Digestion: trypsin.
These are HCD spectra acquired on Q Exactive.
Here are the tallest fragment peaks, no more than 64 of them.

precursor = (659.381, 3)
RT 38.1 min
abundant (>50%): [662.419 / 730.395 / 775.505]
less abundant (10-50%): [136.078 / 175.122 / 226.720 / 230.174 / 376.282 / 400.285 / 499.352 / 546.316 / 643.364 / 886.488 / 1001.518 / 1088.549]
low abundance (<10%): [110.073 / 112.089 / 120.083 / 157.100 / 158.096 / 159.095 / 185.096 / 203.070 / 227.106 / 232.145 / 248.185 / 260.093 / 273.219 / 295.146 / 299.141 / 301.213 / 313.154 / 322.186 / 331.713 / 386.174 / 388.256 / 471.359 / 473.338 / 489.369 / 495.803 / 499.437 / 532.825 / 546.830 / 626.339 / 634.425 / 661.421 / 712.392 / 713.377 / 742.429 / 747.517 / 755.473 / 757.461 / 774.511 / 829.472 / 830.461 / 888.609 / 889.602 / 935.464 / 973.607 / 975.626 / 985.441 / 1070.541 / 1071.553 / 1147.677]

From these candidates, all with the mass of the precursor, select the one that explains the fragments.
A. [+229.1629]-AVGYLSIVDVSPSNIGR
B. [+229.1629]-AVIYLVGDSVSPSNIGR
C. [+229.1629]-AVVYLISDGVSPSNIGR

Candidate C. The b and y ions that match come to 10 for A, 12 for B and 16 for C.

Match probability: 0.99
Explained peaks:
- immonium R-NH3, 112.089
- immonium Y, 136.078
- internal-GV, 157.100
- y1-NH3, 158.096
- y1, 175.122
- internal-SP, 185.096
- internal-SD, 203.070
- tag ion, 230.174
- y2, 232.145
- internal-SDG, 260.093
- a1, 273.219
- internal-PSN, 299.141
- b1, 301.213
- y6++, 322.186
- internal-SPSN, 386.174
- b2, 400.285
- a3, 471.359
- b3, 499.352
- y6-NH3, 626.339
- a4, 634.425
- y6, 643.364
- b4, 662.419
- y7-H2O, 712.392
- y7-NH3, 713.377
- y7, 730.395
- a5, 747.517
- b5, 775.505
- y8, 829.472
- y8 M+1, 830.461
- y9, 886.488
- b7, 975.626
- y10, 1001.518
- y11-H2O, 1070.541
- y11-H2O M+1, 1071.553
- y11, 1088.549
- b9, 1147.677